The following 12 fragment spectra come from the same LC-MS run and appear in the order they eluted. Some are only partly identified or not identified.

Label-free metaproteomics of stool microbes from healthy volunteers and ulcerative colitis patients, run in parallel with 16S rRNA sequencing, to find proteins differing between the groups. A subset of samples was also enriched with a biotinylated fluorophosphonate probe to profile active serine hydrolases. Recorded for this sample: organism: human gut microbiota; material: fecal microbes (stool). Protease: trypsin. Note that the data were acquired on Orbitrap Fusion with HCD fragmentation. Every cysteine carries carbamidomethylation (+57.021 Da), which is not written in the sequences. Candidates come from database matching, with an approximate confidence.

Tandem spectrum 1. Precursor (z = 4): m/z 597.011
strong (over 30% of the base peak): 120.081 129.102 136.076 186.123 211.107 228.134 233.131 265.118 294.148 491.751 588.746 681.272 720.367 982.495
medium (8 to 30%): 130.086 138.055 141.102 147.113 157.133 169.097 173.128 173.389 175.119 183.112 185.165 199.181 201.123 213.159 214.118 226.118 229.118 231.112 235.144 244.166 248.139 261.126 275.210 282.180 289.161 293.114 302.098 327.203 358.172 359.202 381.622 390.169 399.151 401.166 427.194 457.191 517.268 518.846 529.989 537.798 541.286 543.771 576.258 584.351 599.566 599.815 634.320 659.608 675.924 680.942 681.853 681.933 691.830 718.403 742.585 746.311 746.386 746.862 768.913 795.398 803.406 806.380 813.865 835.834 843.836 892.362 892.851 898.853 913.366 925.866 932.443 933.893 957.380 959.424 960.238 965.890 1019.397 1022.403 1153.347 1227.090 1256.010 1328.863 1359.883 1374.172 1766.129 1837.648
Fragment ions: 147.113 y1; 457.191 y7++; 892.362 y15++; 965.890 y16++; 228.134 b2; 327.203 b3; 129.102 y1-H2O; 130.086 y1-NH3; 261.126 y2-NH3; 957.380 y16-NH3++; 211.107 b2-NH3; 120.081 immonium F
ID: INVQFNNGEHGFDNKDM[+31.9898]DMK (prob. 0.25); alternatively INVQFNNGEHGFDNKDMDM[+31.9898]K (prob. 0.10)
The doubt is over which residue is modified.

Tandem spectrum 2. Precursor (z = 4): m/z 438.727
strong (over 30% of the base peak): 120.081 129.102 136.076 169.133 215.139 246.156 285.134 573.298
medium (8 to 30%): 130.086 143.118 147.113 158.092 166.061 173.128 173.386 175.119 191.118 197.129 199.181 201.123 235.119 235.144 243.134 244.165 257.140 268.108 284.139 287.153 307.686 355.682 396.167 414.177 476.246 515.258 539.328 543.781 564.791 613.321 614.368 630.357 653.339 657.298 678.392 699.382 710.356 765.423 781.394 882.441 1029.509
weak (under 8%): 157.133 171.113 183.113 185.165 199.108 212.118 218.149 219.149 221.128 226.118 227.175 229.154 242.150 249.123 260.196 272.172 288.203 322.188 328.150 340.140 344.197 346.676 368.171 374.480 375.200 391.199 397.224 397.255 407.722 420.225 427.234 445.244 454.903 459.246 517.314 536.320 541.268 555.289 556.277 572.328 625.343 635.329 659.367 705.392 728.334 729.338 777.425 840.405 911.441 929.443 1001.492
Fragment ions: 175.119 y1; 246.156 y2; 375.200 y3; 476.246 y4; 573.298 y5; 287.153 y5++; 710.356 y6; 355.682 y6++; 781.394 y7; 391.199 y7++; 882.441 y8; 1029.509 y9; 515.258 y9++; 564.791 y10++; 613.321 y11++; 454.903 y12+++; 243.134 b2; 158.092 y1-NH3; 555.289 y5-H2O; 556.277 y5-NH3; 346.676 y6-H2O++; 215.139 a2; 328.150 int PTE; 344.197 int PVF; 396.167 int EFH-H2O; 414.177 int EFH; 445.244 int PVFT; 653.339 int PVFTAH; 120.081 immonium F
ID: LEFHPVFTAHPTEAR (prob. 0.99)

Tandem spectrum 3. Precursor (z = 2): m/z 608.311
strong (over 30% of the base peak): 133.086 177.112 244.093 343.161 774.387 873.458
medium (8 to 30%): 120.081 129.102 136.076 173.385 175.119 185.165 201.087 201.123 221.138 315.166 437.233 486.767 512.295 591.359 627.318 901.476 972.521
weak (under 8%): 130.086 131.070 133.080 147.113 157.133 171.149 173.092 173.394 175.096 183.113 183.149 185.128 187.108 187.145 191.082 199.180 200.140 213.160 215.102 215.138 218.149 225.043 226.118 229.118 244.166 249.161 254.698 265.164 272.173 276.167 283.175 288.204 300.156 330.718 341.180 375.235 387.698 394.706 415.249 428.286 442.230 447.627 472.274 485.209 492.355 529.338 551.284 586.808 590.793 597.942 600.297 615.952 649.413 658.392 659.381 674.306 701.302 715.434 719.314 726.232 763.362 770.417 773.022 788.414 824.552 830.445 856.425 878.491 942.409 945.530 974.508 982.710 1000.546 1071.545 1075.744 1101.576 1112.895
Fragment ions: 175.119 y1; 276.167 y2; 375.235 y3; 512.295 y4; 627.318 y5; 774.387 y6; 387.698 y6++; 873.458 y7; 437.233 y7++; 972.521 y8; 486.767 y8++; 1101.576 y9; 551.284 y9++; 244.093 b2; 343.161 b3; 442.230 b4; 856.425 y7-NH3; 315.166 a3; 120.081 immonium F
ID: [+43.0058]-AEVVFDHVTR (prob. 0.85)

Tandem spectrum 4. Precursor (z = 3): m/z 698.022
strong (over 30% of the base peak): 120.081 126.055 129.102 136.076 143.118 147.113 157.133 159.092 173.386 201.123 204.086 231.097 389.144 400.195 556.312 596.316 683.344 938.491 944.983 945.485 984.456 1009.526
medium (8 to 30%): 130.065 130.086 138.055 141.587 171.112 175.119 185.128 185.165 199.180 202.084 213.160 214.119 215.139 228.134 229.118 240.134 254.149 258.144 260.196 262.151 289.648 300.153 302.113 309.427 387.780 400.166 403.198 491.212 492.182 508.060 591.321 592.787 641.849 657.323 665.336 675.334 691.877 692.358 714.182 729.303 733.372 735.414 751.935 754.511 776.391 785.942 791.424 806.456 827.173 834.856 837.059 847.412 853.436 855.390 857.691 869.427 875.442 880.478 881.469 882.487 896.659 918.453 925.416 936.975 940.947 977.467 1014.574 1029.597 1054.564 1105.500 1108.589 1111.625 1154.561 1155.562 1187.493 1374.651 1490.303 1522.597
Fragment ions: 175.119 y1; 262.151 y2; 692.358 y4; 791.424 y5; 938.491 y6; 1009.526 y7; 1108.589 y8; 400.195 b3; 596.316 b5; 683.344 b6; 869.427 b7; 984.456 b8; 1154.561 b10; 675.334 y4-NH3; 665.336 b6-H2O; 389.144 int SWD; 120.081 immonium F; 159.092 immonium W; 1155.562 b10 isotope
ID: RQDPVSWDVAFVN[+203.0794]ISR (prob. 0.85)

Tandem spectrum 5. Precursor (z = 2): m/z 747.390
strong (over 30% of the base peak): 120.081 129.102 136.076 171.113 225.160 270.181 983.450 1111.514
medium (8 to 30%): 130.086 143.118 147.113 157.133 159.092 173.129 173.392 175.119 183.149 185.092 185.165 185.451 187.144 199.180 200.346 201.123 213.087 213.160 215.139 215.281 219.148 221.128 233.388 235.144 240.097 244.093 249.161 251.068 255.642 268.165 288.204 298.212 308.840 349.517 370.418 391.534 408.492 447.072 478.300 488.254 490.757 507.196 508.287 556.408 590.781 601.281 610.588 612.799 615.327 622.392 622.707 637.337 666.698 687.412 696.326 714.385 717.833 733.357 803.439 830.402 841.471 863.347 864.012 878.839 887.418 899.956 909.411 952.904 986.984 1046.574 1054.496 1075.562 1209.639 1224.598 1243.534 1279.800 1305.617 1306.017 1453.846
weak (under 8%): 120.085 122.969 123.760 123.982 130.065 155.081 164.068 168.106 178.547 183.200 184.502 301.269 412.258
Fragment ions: 175.119 y1; 288.204 y2; 508.287 y4; 983.450 y8; 1054.496 y9; 1111.514 y10; 1224.598 y11; 612.799 y11++; 171.113 b2; 270.181 b3; 909.411 y7-NH3; 143.118 a2; 136.076 immonium Y; 159.092 immonium W
ID: GLVLGAGW[+31.9898]AEGYLR (prob. 0.85)

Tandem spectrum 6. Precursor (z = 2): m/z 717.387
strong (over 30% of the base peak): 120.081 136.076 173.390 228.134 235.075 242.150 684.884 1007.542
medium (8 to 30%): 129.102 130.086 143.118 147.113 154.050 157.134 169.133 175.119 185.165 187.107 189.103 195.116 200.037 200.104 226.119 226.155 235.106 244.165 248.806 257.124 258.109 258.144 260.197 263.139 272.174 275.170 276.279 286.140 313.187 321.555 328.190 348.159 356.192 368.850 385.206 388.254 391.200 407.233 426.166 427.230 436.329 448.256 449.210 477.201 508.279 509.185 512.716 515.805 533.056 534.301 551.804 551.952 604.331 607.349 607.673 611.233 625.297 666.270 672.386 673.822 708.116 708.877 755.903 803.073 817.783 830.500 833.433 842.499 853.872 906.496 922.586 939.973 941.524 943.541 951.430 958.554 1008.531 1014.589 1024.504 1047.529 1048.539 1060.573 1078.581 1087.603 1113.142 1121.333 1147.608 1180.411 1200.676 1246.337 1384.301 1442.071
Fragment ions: 147.113 y1; 260.197 y2; 407.233 y3; 508.279 y4; 607.349 y5; 906.496 y8; 1007.542 y9; 1078.581 y10; 228.134 b2; 356.192 b3; 427.230 b4; 129.102 y1-H2O; 130.086 y1-NH3; 842.499 y8-CH4SO; 943.541 y9-CH4SO; 1014.589 y10-CH4SO; 1060.573 y10-H2O; 708.877 precursor-NH3++
ID: [+43.0058]-ALQATGLEVTM[+15.9949]IK (prob. 0.85)

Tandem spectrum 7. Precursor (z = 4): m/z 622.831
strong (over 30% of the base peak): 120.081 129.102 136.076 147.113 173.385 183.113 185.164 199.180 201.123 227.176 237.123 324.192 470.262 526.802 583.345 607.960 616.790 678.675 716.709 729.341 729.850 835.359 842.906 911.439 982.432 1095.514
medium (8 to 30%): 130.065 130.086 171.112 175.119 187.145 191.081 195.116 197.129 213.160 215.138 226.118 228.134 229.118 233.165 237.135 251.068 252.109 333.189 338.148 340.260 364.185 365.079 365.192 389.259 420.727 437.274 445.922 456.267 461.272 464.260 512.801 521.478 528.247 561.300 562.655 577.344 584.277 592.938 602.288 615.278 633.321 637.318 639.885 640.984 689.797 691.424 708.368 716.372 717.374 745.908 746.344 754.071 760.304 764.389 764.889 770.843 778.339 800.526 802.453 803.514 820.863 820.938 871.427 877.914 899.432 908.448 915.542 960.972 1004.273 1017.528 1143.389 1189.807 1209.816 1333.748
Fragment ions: 147.113 y1; 528.247 y3; 615.278 y4; 778.339 y5; 835.359 y6; 982.432 y7; 1095.514 y8; 616.790 y9++; 729.341 y11++; 842.906 y13++; 911.439 y14++; 607.960 y14+++; 960.972 y15++; 640.984 y15+++; 1017.528 y16++; 678.675 y16+++; 716.372 y17+++; 754.071 y18+++; 229.118 b2; 129.102 y1-H2O; 130.086 y1-NH3; 324.192 b3-H2O; 437.274 b4-H2O; 201.123 a2; 340.260 int LLL; 365.192 int HNL; 464.260 int LVHN; 120.081 immonium F; 136.076 immonium Y; 716.709 y17+++ isotope
ID: EVLLLVHNLPQHLFGYSW[+31.9898]YK (prob. 0.85)

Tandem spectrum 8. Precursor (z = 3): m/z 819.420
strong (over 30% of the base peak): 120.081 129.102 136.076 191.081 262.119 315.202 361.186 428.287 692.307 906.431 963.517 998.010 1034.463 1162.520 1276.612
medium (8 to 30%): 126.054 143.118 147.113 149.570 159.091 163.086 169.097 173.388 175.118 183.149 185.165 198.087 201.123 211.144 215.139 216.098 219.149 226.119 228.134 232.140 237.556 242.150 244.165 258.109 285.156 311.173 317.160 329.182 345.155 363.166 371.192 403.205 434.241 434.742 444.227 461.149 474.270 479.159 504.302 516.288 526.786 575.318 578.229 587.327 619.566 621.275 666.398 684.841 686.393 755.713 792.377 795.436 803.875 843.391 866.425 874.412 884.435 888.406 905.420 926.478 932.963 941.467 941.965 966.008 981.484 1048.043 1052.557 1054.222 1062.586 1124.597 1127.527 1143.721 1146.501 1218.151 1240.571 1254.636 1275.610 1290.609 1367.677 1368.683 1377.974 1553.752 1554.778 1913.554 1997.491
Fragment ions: 147.113 y1; 428.287 y4; 434.742 y8++; 1052.557 y10; 526.786 y10++; 285.156 b3; 1127.527 b11; 1290.609 b12; 129.102 a2; 136.076 immonium Y
ID: GVQPM[+15.9949]LDGVVDYLPSPEDVPAIK picked at isotope +1 (prob. 0.50)

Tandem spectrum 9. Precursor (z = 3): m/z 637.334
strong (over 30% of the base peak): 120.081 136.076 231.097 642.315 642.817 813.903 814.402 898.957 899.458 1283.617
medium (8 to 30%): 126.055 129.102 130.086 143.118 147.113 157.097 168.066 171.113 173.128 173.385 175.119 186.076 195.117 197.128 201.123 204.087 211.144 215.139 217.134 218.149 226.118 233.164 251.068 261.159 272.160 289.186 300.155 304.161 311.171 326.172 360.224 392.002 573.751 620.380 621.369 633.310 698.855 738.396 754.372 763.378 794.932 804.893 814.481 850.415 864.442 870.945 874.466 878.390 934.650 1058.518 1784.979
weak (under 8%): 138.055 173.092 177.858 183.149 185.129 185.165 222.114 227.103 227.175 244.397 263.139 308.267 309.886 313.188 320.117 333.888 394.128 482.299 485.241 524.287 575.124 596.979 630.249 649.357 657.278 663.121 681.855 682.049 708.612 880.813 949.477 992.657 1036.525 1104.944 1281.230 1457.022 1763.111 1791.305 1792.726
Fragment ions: no ion series assigned
ID: none found

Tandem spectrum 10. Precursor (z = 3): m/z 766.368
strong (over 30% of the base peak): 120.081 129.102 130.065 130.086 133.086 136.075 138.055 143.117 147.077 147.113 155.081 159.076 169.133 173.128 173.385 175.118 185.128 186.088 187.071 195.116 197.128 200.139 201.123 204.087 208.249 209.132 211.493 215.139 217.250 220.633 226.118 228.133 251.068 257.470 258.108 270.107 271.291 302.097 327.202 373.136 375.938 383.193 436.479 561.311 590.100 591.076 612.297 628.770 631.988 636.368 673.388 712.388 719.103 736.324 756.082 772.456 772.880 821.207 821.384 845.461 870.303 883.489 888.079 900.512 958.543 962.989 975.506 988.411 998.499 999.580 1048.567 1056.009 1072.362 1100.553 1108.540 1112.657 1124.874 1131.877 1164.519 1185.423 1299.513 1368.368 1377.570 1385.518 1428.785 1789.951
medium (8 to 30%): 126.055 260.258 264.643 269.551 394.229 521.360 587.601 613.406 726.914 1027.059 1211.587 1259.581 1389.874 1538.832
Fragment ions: 147.113 y1; 673.388 y6; 772.456 y7; 900.512 y8; 999.580 y9; 1112.657 y10; 962.989 y17++; 998.499 y18++; 1056.009 y19++; 187.071 b2; 302.097 b3; 373.136 b4; 1072.362 b10; 1185.423 b11; 129.102 y1-H2O; 130.086 y1-NH3; 883.489 y8-NH3; 159.076 a2; 327.202 int VQV
ID: ADDASEANM[+15.9949]ELLVQVGENLLK, carrying a sodium ion in place of a proton (+21.982 Da) at an undetermined site (prob. 0.90)

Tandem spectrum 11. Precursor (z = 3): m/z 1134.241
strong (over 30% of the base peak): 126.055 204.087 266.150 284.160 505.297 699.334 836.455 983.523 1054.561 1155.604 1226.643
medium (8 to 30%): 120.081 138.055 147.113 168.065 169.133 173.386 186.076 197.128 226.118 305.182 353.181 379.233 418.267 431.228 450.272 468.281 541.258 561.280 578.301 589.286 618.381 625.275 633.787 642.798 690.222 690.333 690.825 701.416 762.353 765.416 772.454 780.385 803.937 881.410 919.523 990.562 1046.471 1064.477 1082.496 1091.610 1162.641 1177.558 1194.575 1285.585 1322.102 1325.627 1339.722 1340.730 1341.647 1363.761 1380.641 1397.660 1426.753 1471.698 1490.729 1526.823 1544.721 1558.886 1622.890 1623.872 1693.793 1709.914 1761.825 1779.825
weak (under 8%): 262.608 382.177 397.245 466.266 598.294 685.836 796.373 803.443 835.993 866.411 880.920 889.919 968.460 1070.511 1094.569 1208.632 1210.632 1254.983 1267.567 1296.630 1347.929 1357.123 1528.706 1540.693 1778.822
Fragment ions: 147.113 y1; 305.182 y3; 418.267 y4; 505.297 y5; 618.381 y6; 765.416 y7; 836.455 y8; 983.523 y9; 1054.561 y10; 1155.604 y11; 1226.643 y12; 1339.722 y13; 1426.753 y14; 1622.890 y16; 1709.914 y17; 578.301 b5; 866.411 b8; 642.798 b10++; 1397.660 b11; 699.334 b11++; 1544.721 b12; 1778.822 b14; 889.919 b14++; 701.416 y7-CH4SO; 772.454 y8-CH4SO; 919.523 y9-CH4SO; 990.562 y10-CH4SO; 1091.610 y11-CH4SO; 1162.641 y12-CH4SO; 1208.632 y12-H2O; 1558.886 y16-CH4SO; 561.280 b5-NH3; 762.353 b7-NH3; 1267.567 b10-NH3; 633.787 b10-H2O++; 1380.641 b11-NH3; 690.333 b11-H2O++; 690.825 b11-NH3++; 1761.825 b14-NH3; 880.920 b14-H2O++; 881.410 b14-NH3++; 169.133 int PV-CO; 197.128 int PV; 266.150 int SPV-H2O; 284.160 int SPV; 382.177 int FFS; 397.245 int PVSI; 431.228 int FSPV; 468.281 int PVSIA; 120.081 immonium F; 1340.730 y13 isotope; 1779.825 b14 isotope
ID: QLAHQSNSTN[+203.0794]IFFSPVSIATAFAM[+15.9949]LSLGTK (prob. 0.65); alternatively QLAHQSNST[+203.0794]NIFFSPVSIATAFAM[+15.9949]LSLGTK (prob. 0.20)
The doubt is over which residue is modified.

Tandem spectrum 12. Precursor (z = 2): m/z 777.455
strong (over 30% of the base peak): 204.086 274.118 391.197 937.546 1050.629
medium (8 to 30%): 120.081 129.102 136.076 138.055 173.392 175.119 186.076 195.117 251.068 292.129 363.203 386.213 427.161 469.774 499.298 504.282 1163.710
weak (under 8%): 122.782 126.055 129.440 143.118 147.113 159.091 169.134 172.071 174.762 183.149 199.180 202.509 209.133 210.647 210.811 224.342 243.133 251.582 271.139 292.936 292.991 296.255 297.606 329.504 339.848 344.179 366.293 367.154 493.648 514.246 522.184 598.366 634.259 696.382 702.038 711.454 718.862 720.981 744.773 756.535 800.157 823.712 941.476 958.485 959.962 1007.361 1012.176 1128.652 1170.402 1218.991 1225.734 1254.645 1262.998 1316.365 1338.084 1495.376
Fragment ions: 175.119 y1; 386.213 y3; 499.298 y4; 598.366 y5; 711.454 y6; 937.546 y8; 1050.629 y9; 1163.710 y10; 292.129 b2; 391.197 b3; 504.282 b4; 274.118 b2-H2O; 363.203 a3; 243.133 int EL; 120.081 immonium F
ID: [+43.0058]-TFVIIPELVLPNR (prob. 0.90)